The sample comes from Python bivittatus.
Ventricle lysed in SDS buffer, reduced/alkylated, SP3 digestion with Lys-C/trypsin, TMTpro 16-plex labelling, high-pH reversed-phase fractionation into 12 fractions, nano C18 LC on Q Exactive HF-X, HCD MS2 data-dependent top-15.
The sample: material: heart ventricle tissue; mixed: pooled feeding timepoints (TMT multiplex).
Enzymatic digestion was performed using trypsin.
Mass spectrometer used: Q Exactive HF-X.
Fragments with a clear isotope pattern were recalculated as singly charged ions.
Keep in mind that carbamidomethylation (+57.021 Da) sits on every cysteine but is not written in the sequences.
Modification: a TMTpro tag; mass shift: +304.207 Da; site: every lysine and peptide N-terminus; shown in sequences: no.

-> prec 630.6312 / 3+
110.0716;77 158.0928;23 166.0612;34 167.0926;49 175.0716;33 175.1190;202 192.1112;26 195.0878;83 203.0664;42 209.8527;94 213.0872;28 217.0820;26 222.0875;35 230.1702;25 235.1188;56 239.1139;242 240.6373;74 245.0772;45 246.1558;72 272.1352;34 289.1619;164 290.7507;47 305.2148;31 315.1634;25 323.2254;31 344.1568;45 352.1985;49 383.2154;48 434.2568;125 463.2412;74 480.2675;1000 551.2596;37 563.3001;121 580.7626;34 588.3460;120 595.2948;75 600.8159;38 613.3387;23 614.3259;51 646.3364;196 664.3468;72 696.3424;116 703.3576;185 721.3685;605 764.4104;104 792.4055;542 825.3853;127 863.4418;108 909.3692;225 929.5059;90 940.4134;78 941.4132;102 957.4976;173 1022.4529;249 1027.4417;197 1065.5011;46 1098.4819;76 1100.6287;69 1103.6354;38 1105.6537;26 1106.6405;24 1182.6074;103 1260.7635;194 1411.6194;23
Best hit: EETGAASDETDPHAR [0.99]
Monoisotopic mass: 1888.8724 Da | Precursor error: -0.3 ppm | Bond coverage: 14 of 14 | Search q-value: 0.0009 | From protein: Thioredoxin domain-containing protein 5 (TXNDC5, A0A9F2NA18) | Location: 33-47 | Species: Python bivittatus | Neutral mass: 1888.872 Da | Peptide ends: one end was not made by the enzyme
Assigned peaks:
* 175.1190 = y1
* 246.1558 = y2
* 383.2154 = y3
* 192.1112 = y3^2+
* 480.2675 = y4
* 240.6373 = y4^2+
* 595.2948 = y5
* 696.3424 = y6
* 825.3853 = y7
* 940.4134 = y8
* 1027.4417 = y9
* 1098.4819 = y10
* 434.2568 = b1
* 563.3001 = b2
* 664.3468 = b3
* 721.3685 = b4
* 792.4055 = b5
* 863.4418 = b6
* 1065.5011 = b8
* 158.0928 = y1-17
* 463.2412 = y4-17
* 646.3364 = b3-18
* 703.3576 = b4-18
* 764.4104 = a5
* 175.0716 = int SD-28
* 203.0664 = int SD
* 213.0872 = int DP
* 217.0820 = int TD
* 235.1188 = int PH
* 245.0772 = int DE
* 110.0716 = immonium H
* 305.2148 = tag ion